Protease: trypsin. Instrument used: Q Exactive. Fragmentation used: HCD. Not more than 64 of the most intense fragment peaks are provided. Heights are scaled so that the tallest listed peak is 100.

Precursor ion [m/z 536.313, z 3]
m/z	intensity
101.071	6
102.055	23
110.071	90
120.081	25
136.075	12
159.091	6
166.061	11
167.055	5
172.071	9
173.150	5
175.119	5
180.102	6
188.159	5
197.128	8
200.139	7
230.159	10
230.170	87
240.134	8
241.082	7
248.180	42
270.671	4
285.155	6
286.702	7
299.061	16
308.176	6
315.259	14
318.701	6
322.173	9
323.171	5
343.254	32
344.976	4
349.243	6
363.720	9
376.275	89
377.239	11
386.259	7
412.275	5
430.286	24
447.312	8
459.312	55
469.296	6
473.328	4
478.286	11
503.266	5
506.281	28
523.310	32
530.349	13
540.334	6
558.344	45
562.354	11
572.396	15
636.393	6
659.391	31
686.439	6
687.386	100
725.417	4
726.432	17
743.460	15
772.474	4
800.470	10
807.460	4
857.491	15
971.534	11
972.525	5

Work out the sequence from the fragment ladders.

The 3+ precursor ion, m/z 536.313, has neutral mass 1605.917 Da.

y ladder from the C-terminus, baseline water + proton = 19.018:
y1 376.275: +357.257 = K(+229.16)
y2 523.310: +147.035 = M(+15.99)
y3 636.393: +113.083 = L/I
y5 807.460: +171.067 = a gap that could be G + N
Gap from the last y ion to MH+: 799.46 = a gap that this step does not resolve

b series, N-terminal residue first, counted from a proton (1.007):
b1 343.254: +342.247 = L/I with the terminal +229.16
b2 430.286: +87.032 = S
b3 558.344: +128.058 = Q
b4 687.386: +129.042 = E
b5 800.470: +113.084 = L/I
b6 857.491: +57.021 = G
b7 971.534: +114.043 = N
MH+ minus water minus the last b ion: 617.38 = a gap that this step does not resolve

The matched peptide is [TMT6plex]-ISQEIGNLM[Oxidation]K[TMT6plex], calculated mass 1605.917 Da. The mass differences alone cannot distinguish L from I.

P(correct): 0.99
Marked peaks: 101.07 is Q immonium | 102.06 is E immonium | 230.17 is tag ion | 285.16 is int(IGN) | 286.70 is y3-CH4SO++ | 315.26 is a1 | 318.70 is y3++ | 343.25 is b1 | 376.28 is y1 | 412.28 is b2-H2O | 430.29 is b2 | 459.31 is y2-CH4SO | 506.28 is y2-NH3 | 523.31 is y2 | 530.35 is a3 | 540.33 is b3-H2O | 558.34 is b3 | 572.40 is y3-CH4SO | 636.39 is y3 | 659.39 is a4 | 686.44 is y4-CH4SO | 687.39 is b4 | 743.46 is y5-CH4SO | 772.47 is a5 | 800.47 is b5 | 807.46 is y5 | 857.49 is b6 | 971.53 is b7